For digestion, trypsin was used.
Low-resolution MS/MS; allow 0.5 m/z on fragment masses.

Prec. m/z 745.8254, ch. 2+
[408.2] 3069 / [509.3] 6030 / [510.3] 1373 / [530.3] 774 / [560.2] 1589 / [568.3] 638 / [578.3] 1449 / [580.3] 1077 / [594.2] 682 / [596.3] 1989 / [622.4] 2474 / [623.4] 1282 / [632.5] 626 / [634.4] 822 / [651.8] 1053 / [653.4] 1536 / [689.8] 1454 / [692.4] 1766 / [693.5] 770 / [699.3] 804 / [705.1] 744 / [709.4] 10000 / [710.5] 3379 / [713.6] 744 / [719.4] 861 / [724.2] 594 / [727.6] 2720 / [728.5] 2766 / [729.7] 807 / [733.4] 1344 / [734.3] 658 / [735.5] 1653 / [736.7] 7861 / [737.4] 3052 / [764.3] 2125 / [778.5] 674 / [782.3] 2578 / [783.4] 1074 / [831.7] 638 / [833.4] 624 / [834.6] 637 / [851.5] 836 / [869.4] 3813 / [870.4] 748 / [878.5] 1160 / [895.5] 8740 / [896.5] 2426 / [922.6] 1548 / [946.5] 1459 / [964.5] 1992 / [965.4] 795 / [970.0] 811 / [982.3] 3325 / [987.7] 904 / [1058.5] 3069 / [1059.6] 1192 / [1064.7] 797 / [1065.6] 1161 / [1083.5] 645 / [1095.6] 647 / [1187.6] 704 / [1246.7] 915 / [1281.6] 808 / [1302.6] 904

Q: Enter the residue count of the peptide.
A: 12 amino acid residues.

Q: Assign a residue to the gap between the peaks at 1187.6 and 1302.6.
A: Gap: 115.0 | Match: aspartate (D) | Residue mass: 115.0

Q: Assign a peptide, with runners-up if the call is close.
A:
  STDEYWSLTM(+15.99)NK - secure

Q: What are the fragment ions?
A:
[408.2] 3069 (y3) / [509.3] 6030 (y4) / [510.3] 1373 (y4 isotope) / [530.3] 774 (?) / [560.2] 1589 (?) / [568.3] 638 (a5) / [578.3] 1449 (b5-H2O) / [580.3] 1077 (?) / [594.2] 682 (?) / [596.3] 1989 (b5) / [622.4] 2474 (y5) / [623.4] 1282 (y5 isotope) / [632.5] 626 (?) / [634.4] 822 (?) / [651.8] 1053 (y10++) / [653.4] 1536 (?) / [689.8] 1454 (?) / [692.4] 1766 (y6-NH3) / [693.5] 770 (y6-NH3 isotope) / [699.3] 804 (?) / [705.1] 744 (?) / [709.4] 10000 (y6) / [710.5] 3379 (y6 isotope) / [713.6] 744 (?) / [719.4] 861 (?) / [724.2] 594 (?) / [727.6] 2720 (?) / [728.5] 2766 (?) / [729.7] 807 (?) / [733.4] 1344 (?) / [734.3] 658 (?) / [735.5] 1653 (?) / [736.7] 7861 (p-H2O++) / [737.4] 3052 (?) / [764.3] 2125 (b6-H2O) / [778.5] 674 (?) / [782.3] 2578 (b6) / [783.4] 1074 (b6 isotope) / [831.7] 638 (?) / [833.4] 624 (?) / [834.6] 637 (?) / [851.5] 836 (?) / [869.4] 3813 (b7) / [870.4] 748 (b7 isotope) / [878.5] 1160 (?) / [895.5] 8740 (y7) / [896.5] 2426 (y7 isotope) / [922.6] 1548 (?) / [946.5] 1459 (?) / [964.5] 1992 (b8-H2O) / [965.4] 795 (b8-H2O isotope) / [970.0] 811 (?) / [982.3] 3325 (b8) / [987.7] 904 (?) / [1058.5] 3069 (y8) / [1059.6] 1192 (y8 isotope) / [1064.7] 797 (?) / [1065.6] 1161 (b9-H2O) / [1083.5] 645 (b9) / [1095.6] 647 (?) / [1187.6] 704 (y9) / [1246.7] 915 (?) / [1281.6] 808 (?) / [1302.6] 904 (y10)

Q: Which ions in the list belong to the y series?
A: y3, y4, y5, y6, y7, y8, y9 and y10.

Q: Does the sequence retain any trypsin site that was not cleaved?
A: There are none.

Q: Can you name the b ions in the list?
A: b5, b6, b7, b8 and b9.

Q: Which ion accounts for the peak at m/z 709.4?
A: m/z 709.4, ion y6, the last 6 residues (SLTMNK), charge 1+.